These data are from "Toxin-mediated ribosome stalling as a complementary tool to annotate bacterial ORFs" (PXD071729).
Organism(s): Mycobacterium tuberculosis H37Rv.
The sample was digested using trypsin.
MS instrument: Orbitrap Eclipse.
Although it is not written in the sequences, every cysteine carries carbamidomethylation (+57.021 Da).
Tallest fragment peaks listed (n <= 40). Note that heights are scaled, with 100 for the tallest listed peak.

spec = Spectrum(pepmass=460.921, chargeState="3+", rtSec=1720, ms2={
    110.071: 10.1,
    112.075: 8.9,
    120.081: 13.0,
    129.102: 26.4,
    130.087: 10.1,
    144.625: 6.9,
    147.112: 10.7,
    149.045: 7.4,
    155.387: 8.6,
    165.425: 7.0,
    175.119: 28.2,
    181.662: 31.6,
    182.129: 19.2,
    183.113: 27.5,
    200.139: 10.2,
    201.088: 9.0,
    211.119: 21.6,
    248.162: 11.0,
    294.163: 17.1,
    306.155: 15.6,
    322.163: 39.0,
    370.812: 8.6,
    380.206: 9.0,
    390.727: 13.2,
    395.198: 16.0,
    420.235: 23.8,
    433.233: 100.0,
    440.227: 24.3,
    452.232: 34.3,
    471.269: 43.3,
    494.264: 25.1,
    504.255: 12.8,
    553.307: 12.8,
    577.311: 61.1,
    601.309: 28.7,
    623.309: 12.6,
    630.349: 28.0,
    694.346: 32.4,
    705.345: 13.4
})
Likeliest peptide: ARPDIARPGAGGSR
Assignment confidence: highly likely
Modified residues: none
Monoisotopic mass: 1379.7382 Da
Intensity explained: 29%
From protein: Bifunctional apolipoprotein N-acyltransferase/polyprenol monophosphomannose synthase (ppm1, O53493)
Protein positions: 853-866
Organism: Mycobacterium tuberculosis
Residues whose order the peaks leave open: A1-R2, P3-D4, A6-R7, G9-S13
Interpreted peaks: y1 at 175.119, y6 at 504.255, y7 at 601.309, y10(2+) at 471.269, y12(2+) at 577.311, b4 at 440.227, b5 at 553.307, b7(2+) at 390.727, b2-NH3 at 211.119